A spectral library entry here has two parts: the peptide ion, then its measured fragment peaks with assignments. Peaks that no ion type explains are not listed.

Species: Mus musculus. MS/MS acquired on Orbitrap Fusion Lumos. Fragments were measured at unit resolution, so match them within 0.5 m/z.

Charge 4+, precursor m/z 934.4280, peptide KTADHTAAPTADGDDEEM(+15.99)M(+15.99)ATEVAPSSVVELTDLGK
BEGIN PEAKS
129.14; 100 (y1-18)
147.11; 66 (y1)
204.11; 42 (y2)
533.23; 56 (y5)
619.42; 49 (b13(2+))
646.22; 72 (y6)
775.37; 44 (y7)
796.47; 62 (b8)
863.46; 87 (b17(2+) or b25(3+))
874.56; 77 (y8)
937.15; 46 (b18(2+))
973.57; 46 (y9)
1010.68; 43 (b19(2+))
1244.62; 68 (y12)
1245.58; 63 (y12 iso1)
END PEAKS
Match confidence: secure